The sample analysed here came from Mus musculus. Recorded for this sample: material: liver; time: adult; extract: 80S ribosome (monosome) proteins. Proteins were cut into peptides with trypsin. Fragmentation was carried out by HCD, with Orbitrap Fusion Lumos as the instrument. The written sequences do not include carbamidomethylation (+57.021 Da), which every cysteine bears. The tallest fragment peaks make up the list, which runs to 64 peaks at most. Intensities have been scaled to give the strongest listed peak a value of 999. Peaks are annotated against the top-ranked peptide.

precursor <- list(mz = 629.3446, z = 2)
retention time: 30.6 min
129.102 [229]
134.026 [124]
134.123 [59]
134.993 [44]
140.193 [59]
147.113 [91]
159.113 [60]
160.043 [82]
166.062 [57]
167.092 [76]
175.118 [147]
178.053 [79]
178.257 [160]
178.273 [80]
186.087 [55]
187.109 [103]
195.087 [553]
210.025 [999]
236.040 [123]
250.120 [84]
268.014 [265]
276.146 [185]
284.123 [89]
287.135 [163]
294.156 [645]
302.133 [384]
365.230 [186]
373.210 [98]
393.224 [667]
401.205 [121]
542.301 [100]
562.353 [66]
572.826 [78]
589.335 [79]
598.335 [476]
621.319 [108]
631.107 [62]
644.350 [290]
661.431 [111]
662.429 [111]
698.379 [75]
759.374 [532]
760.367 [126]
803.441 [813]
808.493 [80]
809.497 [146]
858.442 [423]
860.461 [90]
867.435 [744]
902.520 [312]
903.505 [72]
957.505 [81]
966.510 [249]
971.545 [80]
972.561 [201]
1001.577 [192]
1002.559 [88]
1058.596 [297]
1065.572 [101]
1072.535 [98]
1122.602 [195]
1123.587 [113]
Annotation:
129.102	y1-H2O
287.135	b3
661.431	y6
147.113	y1
808.493	y7
971.545	y8
562.353	y5
ID: TGQYFVSISKK
ID confidence: good, 90%
Alternatives: none
Mods: none; Elemental formula: C58H92N14O17; Calculated mass: 1256.6765 Da; Precursor mass error: -1.5 ppm; Matched intensity: 6%; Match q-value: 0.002; Protein match: N-acetyltransferase family 8 member 2 (Nat8f2, Q8CHQ9); Taxon: Mus musculus; Order not shown by the fragments: T1-Q3, S7-K10
Likely also present: HGVVPLATYM(ox)R/2 at m/z 630.33, with y1 175.118, b2 195.087, b3 294.156, b4 393.224, y7 867.435, y8 966.510, y9 1065.572, y10 1122.602